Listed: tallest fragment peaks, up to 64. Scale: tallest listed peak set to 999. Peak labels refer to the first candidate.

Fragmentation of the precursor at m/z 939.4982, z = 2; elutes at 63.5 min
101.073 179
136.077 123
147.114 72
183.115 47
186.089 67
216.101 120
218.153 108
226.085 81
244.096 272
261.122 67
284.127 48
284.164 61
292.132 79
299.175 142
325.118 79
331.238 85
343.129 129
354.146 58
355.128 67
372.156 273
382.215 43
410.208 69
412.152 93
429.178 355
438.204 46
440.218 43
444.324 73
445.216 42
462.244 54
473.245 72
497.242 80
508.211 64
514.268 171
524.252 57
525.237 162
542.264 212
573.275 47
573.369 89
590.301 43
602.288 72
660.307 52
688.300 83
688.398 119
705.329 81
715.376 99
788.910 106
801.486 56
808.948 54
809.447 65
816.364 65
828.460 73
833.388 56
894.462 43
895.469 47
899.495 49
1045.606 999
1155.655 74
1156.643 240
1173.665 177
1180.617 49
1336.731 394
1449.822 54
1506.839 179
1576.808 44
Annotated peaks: {"y9": 1045.606, "y11": 1336.731, "b4": 429.178, "b3": 372.156, "b2": 244.096, "y10-NH3": 1156.643, "b5": 542.264, "imm(Q)": 101.073, "y13": 1506.839, "y10": 1173.665, "a5": 514.268, "b5-NH3": 525.237, "internal-QGL": 299.175, "imm(Y)": 136.077, "a2": 216.101, "y6": 688.398, "y2": 218.153, "internal-PFIDEL": 715.376, "b4-NH3": 412.152, "y5": 573.369, "y3": 331.238, "b6-NH3": 688.300, "b2-H2O": 226.085, "b6": 705.329, "internal-YQ": 292.132, "y10-H2O": 1155.655, "y4": 444.324, "internal-PFIDE": 602.288, "internal-PFID": 473.245, "y1": 147.114, "b3-NH3": 355.128, "internal-QG": 186.089, "b7-NH3": 816.364, "y14-NH3++": 809.447, "b3-H2O": 354.146, "b5-H2O": 524.252, "y7": 801.486, "b7": 833.388, "y14-H2O++": 808.948, "internal-QGLY": 462.244, "y12": 1449.822}
Peptide candidates:
1. NEQGLYQPFIDELLAK 99%
Elemental formula: C86H132N20O27; Calculated mass: 1876.9571 Da; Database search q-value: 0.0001; Organism: Leuconostoc gasicomitatum; Measured neutral mass: 1876.982 Da; Order not shown by the fragments: N1-E2, P8-F9

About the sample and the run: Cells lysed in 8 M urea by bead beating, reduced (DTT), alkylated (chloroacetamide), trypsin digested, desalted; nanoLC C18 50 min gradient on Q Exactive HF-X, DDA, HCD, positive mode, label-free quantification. Experimental condition: material: bacterial cells; medium: meat simulation medium; time: exponential growth phase. Proteins were digested with trypsin. Mass spectrometer: Q Exactive HF-X. Fragmentation method: HCD.